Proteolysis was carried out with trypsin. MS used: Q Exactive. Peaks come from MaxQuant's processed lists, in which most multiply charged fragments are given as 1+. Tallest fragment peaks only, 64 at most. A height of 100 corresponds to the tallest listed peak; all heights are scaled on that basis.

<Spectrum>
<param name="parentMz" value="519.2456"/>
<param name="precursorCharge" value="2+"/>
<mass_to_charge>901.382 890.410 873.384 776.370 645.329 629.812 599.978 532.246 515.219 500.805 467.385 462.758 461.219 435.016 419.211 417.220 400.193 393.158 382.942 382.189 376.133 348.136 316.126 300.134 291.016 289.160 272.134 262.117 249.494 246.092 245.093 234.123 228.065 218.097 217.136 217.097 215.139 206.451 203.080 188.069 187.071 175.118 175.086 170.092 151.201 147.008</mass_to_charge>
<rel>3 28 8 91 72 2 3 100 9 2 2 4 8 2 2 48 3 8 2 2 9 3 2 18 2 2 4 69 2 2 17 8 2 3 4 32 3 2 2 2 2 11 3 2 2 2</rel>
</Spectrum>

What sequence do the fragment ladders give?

Charge 2+ and m/z 519.2456 put the neutral mass of the precursor at 1036.477 Da.

The y-ion series, read from the C-terminus, with a start of 19.018 (water plus a proton):
y1 175.118: +156.100 = R
y2 289.160: +114.042 = N
y3 417.220: +128.060 = Q
y4 532.246: +115.026 = D
y5 645.329: +113.083 = L/I
y6 776.370: +131.041 = M
y7 890.410: +114.040 = N
From the last y ion up to MH+: 147.07 = F

Reading the b ions from the N-terminus, with a proton (1.007) as the start:
b2 262.117: +261.110 = a gap (could be F + N, in either order)
b3 393.158: +131.041 = M

Assigned peptide FNMIDQNR, theoretical mass 1036.476 Da. These steps cannot tell L from I.

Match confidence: 0.99
Peak labels: {"y1": 175.118, "y2": 289.160, "y3": 417.220, "y4": 532.246, "y5": 645.329, "y6": 776.370, "y7": 890.410, "b2": 262.117, "b3": 393.158, "y2-NH3": 272.134, "y3-NH3": 400.193, "y4-NH3": 515.219, "y7-NH3": 873.384, "b2-NH3": 245.093, "b3-NH3": 376.133, "a2": 234.123, "int(NM-CO)": 218.097, "int(NM)": 246.092}